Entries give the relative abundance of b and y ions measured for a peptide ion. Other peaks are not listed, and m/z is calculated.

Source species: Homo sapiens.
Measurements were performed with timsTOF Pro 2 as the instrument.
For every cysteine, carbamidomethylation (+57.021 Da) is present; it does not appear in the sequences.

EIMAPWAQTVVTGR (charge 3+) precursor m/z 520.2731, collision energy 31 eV
333.188 427 y3
416.238 140 y8++
432.257 933 y4
445.212 263 b4
531.325 907 y5
542.264 350 b5
557.804 1000 y10++
632.373 820 y6
728.344 287 b6
760.431 213 y7
831.468 180 y8
1017.548 320 y9

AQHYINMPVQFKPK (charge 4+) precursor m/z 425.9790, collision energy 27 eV
244.166 619 y2
337.162 426 b3
372.261 619 y3
500.225 1000 b4
519.329 614 y4
613.309 321 b5
647.388 807 y5
665.324 478 b11++
727.352 619 b6
729.372 442 b12++
746.456 807 y6
843.509 329 y7
858.393 518 b7

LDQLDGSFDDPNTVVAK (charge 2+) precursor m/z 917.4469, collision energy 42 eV
229.118 983 b2
317.218 652 y3
357.177 923 b3
470.261 807 b4
517.334 630 y5
585.288 939 b5
631.377 685 y6
642.309 381 b6
728.430 1000 y7
729.341 718 b7
843.457 685 y8
876.410 646 b8
958.484 641 y9
991.437 597 b9
1105.552 751 y10
1106.464 641 b10
1192.584 309 y11
1249.606 409 y12
1364.633 453 y13

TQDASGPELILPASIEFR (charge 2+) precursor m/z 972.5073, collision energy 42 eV
322.187 530 y2
345.140 644 b3
416.178 493 b4
451.230 525 y3
503.210 771 b5
560.231 658 b6
564.314 393 y4
651.346 530 y5
786.326 507 b8
819.436 1000 y7
899.411 749 b9
932.520 936 y8
1012.495 283 b10
1045.604 283 y9
1125.579 566 b11
1158.688 324 y10

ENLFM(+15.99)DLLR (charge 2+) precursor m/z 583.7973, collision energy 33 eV
244.093 356 b2
288.203 257 y2
401.287 275 y3
516.314 262 y4
663.349 1000 y5
810.418 564 y6
879.392 161 b7
923.502 179 y7

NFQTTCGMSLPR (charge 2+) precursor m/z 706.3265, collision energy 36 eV
262.119 411 b2
272.172 178 y2
385.256 229 y3
390.177 348 b3
472.288 1000 y4
491.225 198 b4
603.328 309 y5
660.350 334 y6
752.303 337 b6
820.380 635 y7
921.428 385 y8
940.365 442 b8
1022.476 161 y9
1140.481 363 b10
1150.534 391 y10

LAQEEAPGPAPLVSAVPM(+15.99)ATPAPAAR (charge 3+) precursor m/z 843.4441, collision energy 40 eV
313.187 380 b3
442.230 727 b4
499.758 471 y10++
571.272 362 b5
582.336 128 y6
642.309 325 b6
683.383 444 y7
754.421 550 y8
796.384 386 b8
901.456 362 y9
944.011 353 y20++
964.473 268 b10
979.530 362 y21++
998.509 1000 y10
1097.577 304 y11
1168.614 328 y12

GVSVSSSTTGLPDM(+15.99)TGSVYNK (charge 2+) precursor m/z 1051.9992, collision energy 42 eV
261.156 658 y2
343.198 1000 b4
430.230 544 b5
517.262 627 b6
604.294 658 b7
667.341 730 y6
705.341 554 b8
768.389 539 y7
806.389 689 b9
863.411 528 b10
915.424 513 y8
976.495 647 b11
1127.504 523 y10
1188.574 513 b13
1240.588 487 y11
1297.609 922 y12

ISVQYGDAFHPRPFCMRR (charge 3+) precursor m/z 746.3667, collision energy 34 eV
201.123 413 b2
300.192 730 b3
428.250 772 b4
560.287 1000 y8++
591.314 934 b5
795.382 904 y12++
905.425 683 y14++
969.454 826 y15++
1018.988 665 y16++
1119.566 688 y8
1215.579 623 b11

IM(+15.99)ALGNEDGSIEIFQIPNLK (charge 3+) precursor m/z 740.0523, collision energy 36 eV
260.197 946 y2
332.164 812 b3
445.248 731 b4
471.293 1000 y4
551.319 618 y9++
584.377 650 y5
616.312 554 b6
712.435 511 y6
745.355 586 b7
859.504 618 y7
887.455 823 y16++
917.403 446 b9
972.588 887 y8
1004.435 479 b10
1101.630 495 y9
1246.562 339 b12
1359.646 344 b13

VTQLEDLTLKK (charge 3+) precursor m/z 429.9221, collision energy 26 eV
275.208 660 y2
388.292 1000 y3
480.292 461 y8++
489.340 918 y4
544.322 530 y9++
602.424 332 y5
717.451 595 y6
799.420 142 b7
846.493 535 y7
959.577 737 y8

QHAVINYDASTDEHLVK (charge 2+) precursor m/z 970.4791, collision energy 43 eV
436.230 180 b4
549.314 457 b5
625.367 669 y5
663.357 531 b6
841.441 102 y7
1114.537 1000 y10
1277.601 519 y11
1391.644 543 y12
1504.728 367 y13

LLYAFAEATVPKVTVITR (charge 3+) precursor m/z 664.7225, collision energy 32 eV
390.239 71 b3
457.295 374 y8++
461.276 349 b4
589.367 402 y5
592.872 456 y11++
657.393 445 y12++
692.912 619 y13++
766.446 666 y14++
801.964 1000 y15++
802.458 669 b15++
816.530 602 y7
879.461 203 b8
883.496 566 y16++
913.583 687 y8
1012.651 359 y9